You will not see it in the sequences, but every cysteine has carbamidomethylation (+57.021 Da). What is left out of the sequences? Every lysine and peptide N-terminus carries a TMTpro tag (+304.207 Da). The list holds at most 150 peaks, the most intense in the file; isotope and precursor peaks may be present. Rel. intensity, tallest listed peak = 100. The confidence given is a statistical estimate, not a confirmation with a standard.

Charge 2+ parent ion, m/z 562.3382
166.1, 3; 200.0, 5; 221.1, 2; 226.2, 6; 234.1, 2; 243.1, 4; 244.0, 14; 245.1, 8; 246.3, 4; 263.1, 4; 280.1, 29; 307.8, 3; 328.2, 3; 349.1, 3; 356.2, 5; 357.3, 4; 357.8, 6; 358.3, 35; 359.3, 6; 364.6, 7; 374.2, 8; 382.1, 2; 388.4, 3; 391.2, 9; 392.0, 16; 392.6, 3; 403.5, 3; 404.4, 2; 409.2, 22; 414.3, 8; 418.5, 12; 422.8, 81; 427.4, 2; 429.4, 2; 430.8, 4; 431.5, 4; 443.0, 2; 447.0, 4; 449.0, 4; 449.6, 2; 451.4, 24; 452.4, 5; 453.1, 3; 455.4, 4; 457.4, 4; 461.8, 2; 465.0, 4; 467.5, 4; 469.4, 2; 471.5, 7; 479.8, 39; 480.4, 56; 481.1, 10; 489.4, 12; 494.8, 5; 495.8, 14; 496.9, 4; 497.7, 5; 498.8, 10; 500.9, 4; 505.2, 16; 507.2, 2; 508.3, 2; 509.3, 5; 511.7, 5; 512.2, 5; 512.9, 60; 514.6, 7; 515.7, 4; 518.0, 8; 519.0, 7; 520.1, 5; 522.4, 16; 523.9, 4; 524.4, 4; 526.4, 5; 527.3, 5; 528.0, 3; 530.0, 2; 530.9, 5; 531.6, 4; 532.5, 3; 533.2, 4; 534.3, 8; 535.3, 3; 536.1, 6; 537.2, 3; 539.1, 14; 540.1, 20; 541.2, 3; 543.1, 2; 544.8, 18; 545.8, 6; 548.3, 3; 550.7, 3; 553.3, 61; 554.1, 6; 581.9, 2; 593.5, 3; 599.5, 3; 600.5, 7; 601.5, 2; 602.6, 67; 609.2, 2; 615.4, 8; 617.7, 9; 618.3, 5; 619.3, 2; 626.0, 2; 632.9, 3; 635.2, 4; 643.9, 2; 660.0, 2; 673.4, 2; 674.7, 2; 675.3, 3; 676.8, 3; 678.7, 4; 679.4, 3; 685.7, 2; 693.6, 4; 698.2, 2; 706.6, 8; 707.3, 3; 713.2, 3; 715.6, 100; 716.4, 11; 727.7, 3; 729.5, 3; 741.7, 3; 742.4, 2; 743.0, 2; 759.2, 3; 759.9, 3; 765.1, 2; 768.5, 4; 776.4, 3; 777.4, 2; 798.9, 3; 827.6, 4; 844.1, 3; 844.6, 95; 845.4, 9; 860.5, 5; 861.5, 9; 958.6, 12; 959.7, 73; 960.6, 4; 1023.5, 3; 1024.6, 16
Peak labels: y1+ (166.1), y2+ (280.1), y3+ (409.2), y4+ (522.4), b1+ (418.5), b2+ (489.4), b3+ (602.6), b4+ (715.6), b5+ (844.6), b6+ (958.6), y3-H2O+ (391.2), b2-H2O+ (471.5), prec-H2O++ (553.3), b4+ iso1 (716.4), b5+ iso1 (845.4)
Match: LALLENF, probability 99%
Theoretical neutral mass: 1122.6610 Da | Error: +0.8 ppm | Backbone bonds with an ion: 6 of 6 | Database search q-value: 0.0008 | From protein: Beta-catenin-like protein 1 (Ctnnbl1, Q9CWL8) | Residues: 557-563 | Termini: one end was not made by the enzyme

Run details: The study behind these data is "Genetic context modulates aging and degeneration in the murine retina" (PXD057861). Organism of origin: Mus musculus. Experimental condition: material: retina; mixed conditions: nine mouse strains at 4, 12 and 18 months, both sexes, plus pooled carrier channel. Enzyme used for proteolysis: trypsin. Fragmentation: CID; instrument: Orbitrap Eclipse. Low-resolution MS/MS; allow 0.5 m/z on fragment masses.